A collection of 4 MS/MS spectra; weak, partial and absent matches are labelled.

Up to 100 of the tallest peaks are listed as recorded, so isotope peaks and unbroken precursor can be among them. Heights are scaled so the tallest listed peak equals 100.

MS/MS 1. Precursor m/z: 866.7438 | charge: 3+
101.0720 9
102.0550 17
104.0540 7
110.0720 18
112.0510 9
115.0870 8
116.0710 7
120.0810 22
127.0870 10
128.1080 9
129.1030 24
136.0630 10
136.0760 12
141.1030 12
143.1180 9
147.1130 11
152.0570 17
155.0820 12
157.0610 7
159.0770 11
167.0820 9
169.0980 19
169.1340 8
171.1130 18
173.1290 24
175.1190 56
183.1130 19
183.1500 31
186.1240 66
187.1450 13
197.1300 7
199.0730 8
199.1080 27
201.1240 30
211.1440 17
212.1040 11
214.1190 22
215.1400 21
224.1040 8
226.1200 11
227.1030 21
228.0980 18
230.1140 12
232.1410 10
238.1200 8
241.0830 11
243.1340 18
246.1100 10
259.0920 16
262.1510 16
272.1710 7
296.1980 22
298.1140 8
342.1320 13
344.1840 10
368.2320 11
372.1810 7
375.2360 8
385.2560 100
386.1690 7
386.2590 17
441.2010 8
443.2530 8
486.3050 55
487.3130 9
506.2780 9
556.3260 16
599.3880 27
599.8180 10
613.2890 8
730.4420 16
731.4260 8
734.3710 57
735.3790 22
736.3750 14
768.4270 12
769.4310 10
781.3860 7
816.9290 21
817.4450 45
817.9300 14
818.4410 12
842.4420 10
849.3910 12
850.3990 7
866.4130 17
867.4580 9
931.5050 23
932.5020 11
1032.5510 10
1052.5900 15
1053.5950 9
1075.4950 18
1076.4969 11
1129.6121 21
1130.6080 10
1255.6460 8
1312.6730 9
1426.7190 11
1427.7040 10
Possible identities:
#1 VTIEESASSAVNGGS(+79.97)PTNSMLTPIR: 98%
Molecular formula: C104H177N30O43PS; Residues the ladder does not order: V1-T2, I3-E4, E5-S15, N18-M20, P23-I24
Matched peaks:
175.1190  y1+
385.2560  y3+
486.3050  y4+
599.3880  y5+
931.5050  y8+
1032.5510  y9+
1129.6121  y10+
201.1240  b2+
443.2530  b4+
368.2320  y3-NH3+
599.8180  y11-H3PO4++
1255.6460  y12-H3PO4+
1312.6730  y13-H3PO4+
1426.7190  y14-H3PO4+
183.1130  b2-H2O+
296.1980  b3-H2O+
173.1290  a2+
228.0980  int(SAS-H2O)
246.1100  int(SAS)
344.1840  int(TIE)
102.0550  imm E
104.0540  imm M
386.2590  y3+ iso1
487.3130  y4+ iso1
932.5020  y8+ iso1
1130.6080  y10+ iso1

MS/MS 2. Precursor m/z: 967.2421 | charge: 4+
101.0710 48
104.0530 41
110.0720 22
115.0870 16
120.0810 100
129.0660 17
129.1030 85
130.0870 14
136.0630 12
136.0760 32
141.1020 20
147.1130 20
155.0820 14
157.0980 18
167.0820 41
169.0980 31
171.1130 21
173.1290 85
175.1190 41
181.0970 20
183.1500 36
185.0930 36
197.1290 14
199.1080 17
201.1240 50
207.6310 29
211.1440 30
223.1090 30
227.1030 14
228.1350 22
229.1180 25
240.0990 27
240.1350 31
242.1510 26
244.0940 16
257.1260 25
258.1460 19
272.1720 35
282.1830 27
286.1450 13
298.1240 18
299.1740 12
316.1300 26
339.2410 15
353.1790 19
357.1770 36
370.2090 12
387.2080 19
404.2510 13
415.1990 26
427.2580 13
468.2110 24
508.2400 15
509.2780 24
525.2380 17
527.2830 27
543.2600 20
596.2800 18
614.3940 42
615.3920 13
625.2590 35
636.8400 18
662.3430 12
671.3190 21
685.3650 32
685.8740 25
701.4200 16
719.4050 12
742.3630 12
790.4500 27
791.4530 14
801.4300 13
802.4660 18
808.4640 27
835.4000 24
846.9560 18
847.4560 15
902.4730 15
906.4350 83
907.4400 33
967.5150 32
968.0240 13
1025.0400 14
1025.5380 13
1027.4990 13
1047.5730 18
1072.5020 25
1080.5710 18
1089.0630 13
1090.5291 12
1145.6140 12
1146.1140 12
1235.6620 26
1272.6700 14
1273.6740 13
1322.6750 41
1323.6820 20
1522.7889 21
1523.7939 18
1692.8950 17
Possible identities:
#1 KSS(+79.97)LEPLAPSMVQQLQDLQGLSLSSTSSATSPLKEK: 70%
#2 KS(+79.97)SLEPLAPSMVQQLQDLQGLSLSSTSSATSPLKEK: 25%
Matched peaks, assuming the first:
147.1130  y1+
404.2510  y3+
614.3940  y5+
701.4200  y6+
802.4660  y7+
1047.5730  y10+
1235.6620  y12+
1322.6750  y13+
1522.7889  y15+
1692.8950  y17+
846.9560  y17++
1025.0400  y20++
1089.0630  y21++
1145.6140  y22++
625.2590  b5+
835.4000  b7+
906.4350  b8+
1090.5291  b10+
129.1030  y1-H2O+
130.0870  y1-NH3+
258.1460  y2-H2O+
902.4730  y18-NH3++
1080.5710  y21-NH3++
199.1080  b2-NH3+
240.0990  b4-NH3++
527.2830  b5-H3PO4+
808.4640  b8-H3PO4+
1072.5020  b10-H2O+
282.1830  int(PLA)
299.1740  int(LQG)
339.2410  int(PLK)
357.1770  int(LQD)
370.2090  int(QQL)
415.1990  int(PSMV)
543.2600  int(PSMVQ)
671.3190  int(PSMVQQ)
101.0710  imm Q
104.0530  imm M
615.3920  y5+ iso1
847.4560  y17++ iso1
907.4400  b8+ iso1
1025.5380  y20++ iso1
1146.1140  y22++ iso1
1323.6820  y13+ iso1
1523.7939  y15+ iso1

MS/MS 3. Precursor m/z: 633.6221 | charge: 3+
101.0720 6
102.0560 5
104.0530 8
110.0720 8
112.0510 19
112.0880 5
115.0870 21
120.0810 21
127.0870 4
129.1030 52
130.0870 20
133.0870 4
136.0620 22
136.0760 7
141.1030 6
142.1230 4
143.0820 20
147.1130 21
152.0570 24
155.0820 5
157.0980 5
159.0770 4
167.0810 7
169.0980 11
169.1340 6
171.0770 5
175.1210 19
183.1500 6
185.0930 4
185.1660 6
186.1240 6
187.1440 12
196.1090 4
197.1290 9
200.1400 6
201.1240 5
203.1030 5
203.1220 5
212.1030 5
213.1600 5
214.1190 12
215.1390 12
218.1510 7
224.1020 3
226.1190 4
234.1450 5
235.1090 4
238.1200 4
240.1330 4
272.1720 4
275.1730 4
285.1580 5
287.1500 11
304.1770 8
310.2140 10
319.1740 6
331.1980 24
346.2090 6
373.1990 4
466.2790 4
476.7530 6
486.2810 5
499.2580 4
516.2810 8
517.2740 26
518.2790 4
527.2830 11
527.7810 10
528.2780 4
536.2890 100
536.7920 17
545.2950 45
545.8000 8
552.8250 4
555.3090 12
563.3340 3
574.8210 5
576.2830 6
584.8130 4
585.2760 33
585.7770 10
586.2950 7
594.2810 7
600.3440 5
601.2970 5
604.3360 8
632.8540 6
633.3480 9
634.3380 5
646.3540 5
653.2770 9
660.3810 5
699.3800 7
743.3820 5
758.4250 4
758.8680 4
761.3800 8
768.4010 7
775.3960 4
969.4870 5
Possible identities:
#1 AAAAAKDDS(+79.97)DKENSVAGAK: 98%
Molecular formula: C73H124N23O34P; Residues the ladder does not order: A5-K11, N13-V15
Matched peaks:
147.1130  y1+
218.1510  y2+
275.1730  y3+
346.2090  y4+
646.3540  y7+
775.3960  y8+
143.0820  b2+
214.1190  b3+
285.1580  b4+
129.1030  y1-H2O+
130.0870  y1-NH3+
200.1400  y2-H2O+
201.1240  y2-NH3+
758.8680  y15-H3PO4++
196.1090  b3-H2O+
466.2790  b6-H2O+
115.0870  a2+
186.1240  a3+
102.0560  imm E

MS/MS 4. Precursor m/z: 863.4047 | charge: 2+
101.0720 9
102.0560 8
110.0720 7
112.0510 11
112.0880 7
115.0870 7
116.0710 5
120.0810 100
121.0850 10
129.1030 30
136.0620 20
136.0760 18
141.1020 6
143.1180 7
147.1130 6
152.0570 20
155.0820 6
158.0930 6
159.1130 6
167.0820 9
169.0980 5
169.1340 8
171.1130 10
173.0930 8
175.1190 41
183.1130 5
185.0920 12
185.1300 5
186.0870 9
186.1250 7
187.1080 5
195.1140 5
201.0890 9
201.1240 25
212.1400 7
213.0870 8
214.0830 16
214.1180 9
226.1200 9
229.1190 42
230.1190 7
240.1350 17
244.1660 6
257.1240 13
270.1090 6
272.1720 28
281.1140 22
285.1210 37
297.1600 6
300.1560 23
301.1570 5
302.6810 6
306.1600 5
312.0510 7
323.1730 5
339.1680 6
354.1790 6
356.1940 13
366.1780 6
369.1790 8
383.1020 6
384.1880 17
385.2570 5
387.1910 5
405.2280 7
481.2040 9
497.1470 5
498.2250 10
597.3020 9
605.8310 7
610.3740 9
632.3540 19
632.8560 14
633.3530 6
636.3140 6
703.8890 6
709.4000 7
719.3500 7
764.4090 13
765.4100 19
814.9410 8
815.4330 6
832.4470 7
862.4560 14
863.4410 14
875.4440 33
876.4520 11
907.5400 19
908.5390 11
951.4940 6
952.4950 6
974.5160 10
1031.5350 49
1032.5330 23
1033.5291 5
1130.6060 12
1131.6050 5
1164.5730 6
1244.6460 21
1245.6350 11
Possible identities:
#1 SGS(+79.97)AVNVGVGVNAEVMR: 70%
#2 S(+79.97)GSAVNVGVGVNAEVMR: 30%
Matched peaks, assuming the first:
175.1190  y1+
306.1600  y2+
405.2280  y3+
719.3500  y6+
875.4440  y8+
974.5160  y9+
1031.5350  y10+
1130.6060  y11+
1244.6460  y12+
383.1020  b4+
158.0930  y1-NH3+
214.0830  b3-H3PO4+
285.1210  b4-H3PO4+
384.1880  b5-H3PO4+
498.2250  b6-H3PO4+
597.3020  b7-H3PO4+
214.1180  int(GVG)
300.1560  int(AEV)
102.0560  imm E
112.0880  imm R-NH3
301.1570  int(AEV) iso1
876.4520  y8+ iso1
1032.5330  y10+ iso1
1033.5291  y10+ iso2
1131.6050  y11+ iso1

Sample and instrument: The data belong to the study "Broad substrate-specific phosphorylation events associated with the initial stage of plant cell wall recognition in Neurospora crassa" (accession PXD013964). Biological source: Neurospora crassa. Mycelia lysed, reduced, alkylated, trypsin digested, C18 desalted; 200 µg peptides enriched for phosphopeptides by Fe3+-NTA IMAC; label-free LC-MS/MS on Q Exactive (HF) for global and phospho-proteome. Sample details: strain: FGSC 2489; genotype: wild type; medium: Vogel's salts, pre-grown on 2% sucrose; treatment: D-galacturonic acid + L-rhamnose; dose: 1 mM each; time: 2 minute; extract: IMAC phosphopeptide enrichment. Digestion enzyme: trypsin.